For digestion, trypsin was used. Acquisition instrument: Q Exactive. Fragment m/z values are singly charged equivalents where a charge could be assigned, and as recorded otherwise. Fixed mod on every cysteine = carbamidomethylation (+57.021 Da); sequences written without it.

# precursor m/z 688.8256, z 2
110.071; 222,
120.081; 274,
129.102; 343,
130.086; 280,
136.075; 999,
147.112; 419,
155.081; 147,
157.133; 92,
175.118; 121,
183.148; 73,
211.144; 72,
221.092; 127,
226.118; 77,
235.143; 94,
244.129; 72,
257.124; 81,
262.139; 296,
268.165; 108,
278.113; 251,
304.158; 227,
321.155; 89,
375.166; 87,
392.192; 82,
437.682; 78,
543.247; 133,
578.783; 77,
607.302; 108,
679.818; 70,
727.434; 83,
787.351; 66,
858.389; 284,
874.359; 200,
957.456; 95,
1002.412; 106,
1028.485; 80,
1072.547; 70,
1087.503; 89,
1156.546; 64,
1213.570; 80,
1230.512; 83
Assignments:
y1 +K	147.112
y2 +D	262.139
y6	787.351
y7 +A	858.389
y8 +V	957.456
y9 +A	1028.485
y11 +GA	1156.546
y11²⁺	578.783
y12 +G	1213.570
y12²⁺	607.302
b2 +YG	221.092
b3 +G	278.113
b9	874.359
b10 +Q	1002.412
b12 +ID	1230.512
y1-H2O	129.102
y1-NH3	130.086
y2-H2O	244.129
precursor-H2O²⁺	679.818
internal GGAA	257.124
immonium F	120.081
immonium Y	136.075
What it could be: {"YGGAAVAFDQIDK, carrying a sodium ion in place of a proton (+21.982 Da) at an undetermined site": "90%"}
Measured neutral mass: 1375.637 Da